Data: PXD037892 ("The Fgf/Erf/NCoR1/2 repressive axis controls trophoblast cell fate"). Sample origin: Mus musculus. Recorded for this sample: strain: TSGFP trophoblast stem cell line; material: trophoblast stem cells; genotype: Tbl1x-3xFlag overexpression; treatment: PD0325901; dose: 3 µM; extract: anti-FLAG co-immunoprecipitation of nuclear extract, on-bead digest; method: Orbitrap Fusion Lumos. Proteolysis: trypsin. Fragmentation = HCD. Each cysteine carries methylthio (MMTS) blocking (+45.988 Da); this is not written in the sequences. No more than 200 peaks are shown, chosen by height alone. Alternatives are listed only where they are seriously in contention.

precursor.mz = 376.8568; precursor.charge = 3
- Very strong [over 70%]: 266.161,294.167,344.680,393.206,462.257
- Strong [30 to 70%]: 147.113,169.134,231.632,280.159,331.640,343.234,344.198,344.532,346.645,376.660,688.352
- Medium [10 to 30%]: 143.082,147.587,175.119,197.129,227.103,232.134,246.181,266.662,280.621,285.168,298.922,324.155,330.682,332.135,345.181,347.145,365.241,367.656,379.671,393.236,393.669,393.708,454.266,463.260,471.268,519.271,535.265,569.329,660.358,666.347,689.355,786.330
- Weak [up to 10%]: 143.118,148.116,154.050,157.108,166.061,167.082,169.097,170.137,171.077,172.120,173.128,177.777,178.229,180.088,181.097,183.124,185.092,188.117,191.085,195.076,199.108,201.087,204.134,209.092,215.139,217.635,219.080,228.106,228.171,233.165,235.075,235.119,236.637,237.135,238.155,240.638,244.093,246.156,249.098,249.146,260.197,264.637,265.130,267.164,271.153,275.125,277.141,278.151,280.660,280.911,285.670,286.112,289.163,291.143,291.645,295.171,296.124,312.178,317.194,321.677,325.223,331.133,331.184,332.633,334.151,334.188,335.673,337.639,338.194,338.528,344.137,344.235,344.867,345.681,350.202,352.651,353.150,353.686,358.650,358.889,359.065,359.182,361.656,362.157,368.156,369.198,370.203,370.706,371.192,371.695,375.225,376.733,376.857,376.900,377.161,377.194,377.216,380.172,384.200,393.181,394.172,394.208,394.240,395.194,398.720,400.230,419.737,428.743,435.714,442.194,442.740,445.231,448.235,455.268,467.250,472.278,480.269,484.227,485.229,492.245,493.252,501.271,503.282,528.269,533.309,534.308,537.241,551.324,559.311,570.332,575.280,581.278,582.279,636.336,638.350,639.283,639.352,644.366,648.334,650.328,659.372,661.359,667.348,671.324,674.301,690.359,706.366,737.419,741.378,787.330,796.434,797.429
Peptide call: RHVS[+79.9663]PEPVK - very strong
Modifications: phosphorylation on S4
Calculated mass: 1127.5489 Da
Precursor error: -0.3 ppm
Matched intensity: 58%
Observed mass: 1127.549 Da
Fragment annotation:
ion	m/z
b2	294.167
b4-H3PO4	462.257
b7-H3PO4^2	393.206
b6-H3PO4^2	344.680
b6-H3PO4	688.352
y3	343.234
y1	147.113
b4-H3PO4^2	231.632
precursor-H3PO4^3	344.198
int PV-CO	169.134
b5-H3PO4^2	280.159
precursor-H3PO4^3 13C	344.532
b7-H3PO4^2 13C	393.708
b6^2	393.669
b6-H3PO4^2 13C	345.181
b6	786.330
b3	393.236
y5	569.329
b6-H3PO4 13C	689.355
int PE	227.103
b4-H3PO4 13C	463.260
int PEP	324.155
y4-H2O	454.266
b2^2	147.587
y5^2	285.168
int PV	197.129
y2	246.181
b4-H3PO4^2 13C	232.134
a3	365.241
b4^2	280.621
y3 13C	344.235
y6-H3PO4	638.350
b2 13C	295.171
int PE-CO	199.108
b2-NH3	277.141
precursor^3 13C	377.194
b6 13C	787.330
b5-H3PO4^2 13C	280.660
precursor^3	376.857
b7^2	442.194
b6^2 13C	394.172
int HV	237.135
y5 13C	570.332
y4	472.278
b7-H3PO4^2 13C2	394.208
b3-H2O^2	188.117
precursor-H3PO4^3 13C2	344.867
y3^2	172.120
b8-H3PO4^2	442.740
y5^2 13C	285.670
int PV-CO 13C	170.137
y1 13C	148.116
y4-H2O 13C	455.268
b3-H2O	375.225
b6-H3PO4^2 13C2	345.681
b5-H2O	639.283
b5-H3PO4	559.311
b6-H3PO4 13C2	690.359
int PE 13C	228.106
int PE-H2O	209.092
y7-H3PO4	737.419
y2-H2O	228.171
y5-H2O	551.324
y3-H2O	325.223
y6-H3PO4 13C	639.352